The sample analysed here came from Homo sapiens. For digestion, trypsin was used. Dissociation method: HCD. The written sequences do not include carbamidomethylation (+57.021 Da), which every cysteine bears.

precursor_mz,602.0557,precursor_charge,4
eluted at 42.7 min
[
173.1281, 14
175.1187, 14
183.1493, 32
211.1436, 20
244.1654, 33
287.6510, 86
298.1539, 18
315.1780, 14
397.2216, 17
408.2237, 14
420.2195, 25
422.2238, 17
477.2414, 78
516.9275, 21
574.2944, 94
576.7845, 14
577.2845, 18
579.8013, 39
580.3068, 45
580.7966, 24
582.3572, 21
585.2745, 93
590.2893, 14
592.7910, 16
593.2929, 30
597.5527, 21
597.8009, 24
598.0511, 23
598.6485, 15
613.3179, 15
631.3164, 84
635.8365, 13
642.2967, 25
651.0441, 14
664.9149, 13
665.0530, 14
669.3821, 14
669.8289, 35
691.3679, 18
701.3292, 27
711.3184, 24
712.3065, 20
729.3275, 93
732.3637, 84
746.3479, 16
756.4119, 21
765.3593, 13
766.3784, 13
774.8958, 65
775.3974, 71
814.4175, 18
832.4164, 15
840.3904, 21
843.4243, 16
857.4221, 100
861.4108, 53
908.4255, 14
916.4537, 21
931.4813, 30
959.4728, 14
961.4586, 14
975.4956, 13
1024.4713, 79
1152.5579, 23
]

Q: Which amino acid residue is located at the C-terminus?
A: Arginine (R)

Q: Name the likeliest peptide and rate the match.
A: {"[+43.0058]-GNRVDGSKPIWKYETGPGGTSR": 0.99}

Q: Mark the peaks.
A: y1 = 175.1187; internal PI-CO = 183.1493; internal PI = 211.1436; y6^2+ = 287.6510; internal PIW = 397.2216; y4 = 420.2195; y5 = 477.2414; y14^3+ = 516.9275; y6 = 574.2944; y11^2+ = 576.7845; y11^2+ isotope = 577.2845; b5 = 585.2745; p-H2O^4+ = 597.5527; p-NH3^4+ = 597.8009; p-NH3^4+ isotope = 598.0511; y7 = 631.3164; b6 = 642.2967; y12^2+ = 669.8289; b12^2+ = 691.3679; a7 = 701.3292; b7-H2O = 711.3184; b7-NH3 = 712.3065; b7 = 729.3275; y8 = 732.3637; y14-NH3^2+ = 766.3784; y14^2+ = 774.8958; y14^2+ isotope = 775.3974; b8-NH3 = 840.3904; b8 = 857.4221; y9 = 861.4108; b16^2+ = 916.4537; y18-H2O^2+ = 959.4728; y10 = 1024.4713; y11 = 1152.5579

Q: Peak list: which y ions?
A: y1, y4, y5, y6, y7, y8, y9, y10, y11, y12 and y14.

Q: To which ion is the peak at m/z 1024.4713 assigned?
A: m/z 1024.4713 corresponds to y10, i.e. the last 10 residues (YETGPGGTSR), charge 1+.

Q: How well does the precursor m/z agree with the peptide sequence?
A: m/z (calc) = 602.0544; error = +2.2 ppm.

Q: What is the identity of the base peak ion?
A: Peak m/z 857.4221 -> b8: the first 8 residues (GNRVDGSK), charge 1+.